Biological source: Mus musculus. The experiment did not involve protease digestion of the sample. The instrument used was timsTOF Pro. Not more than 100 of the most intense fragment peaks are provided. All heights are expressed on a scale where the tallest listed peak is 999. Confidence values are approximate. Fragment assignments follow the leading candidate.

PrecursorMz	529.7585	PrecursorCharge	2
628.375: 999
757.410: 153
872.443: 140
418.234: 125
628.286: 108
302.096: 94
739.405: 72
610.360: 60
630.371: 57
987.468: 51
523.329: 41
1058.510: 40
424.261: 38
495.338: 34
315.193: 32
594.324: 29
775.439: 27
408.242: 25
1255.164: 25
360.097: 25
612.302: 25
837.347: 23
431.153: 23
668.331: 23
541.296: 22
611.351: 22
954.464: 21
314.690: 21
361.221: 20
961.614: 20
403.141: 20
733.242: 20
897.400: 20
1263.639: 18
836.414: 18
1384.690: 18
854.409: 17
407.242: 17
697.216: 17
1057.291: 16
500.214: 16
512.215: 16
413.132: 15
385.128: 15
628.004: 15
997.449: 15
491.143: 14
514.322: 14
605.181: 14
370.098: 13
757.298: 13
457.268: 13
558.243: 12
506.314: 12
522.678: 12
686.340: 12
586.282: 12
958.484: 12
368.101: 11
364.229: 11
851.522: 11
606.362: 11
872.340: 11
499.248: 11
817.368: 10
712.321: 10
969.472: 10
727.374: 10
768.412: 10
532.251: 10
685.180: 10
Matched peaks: y3 +RVS at 361.22, y4 +G at 418.23, y6 +PL at 628.38, y6 2+ at 314.69, y7 +E at 757.41, y8 +D at 872.44, y9 +D at 987.47, b3 +ADD at 302.10, y6-H2O at 610.36, y6-NH3 at 611.35, y7-H2O at 739.41, b4-H2O at 413.13, precursor at 1058.51, PLGR internal at 424.26, PLGRV internal at 523.33
ID: ADDEPLGRVS
Certainty: firm, 99%
Modifications: none; Elemental formula: C43H71N13O18; Calculated mass: 1057.5040 Da; Explained intensity: 64%; Bonds covered: 6 of 9; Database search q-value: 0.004; Protein: Peptidyl-prolyl cis-trans isomerase A (Ppia, P17742); Position in protein: 12-21; Precursor neutral mass: 1057.502 Da; Stretches of unproven order: P5-L6, R8-S10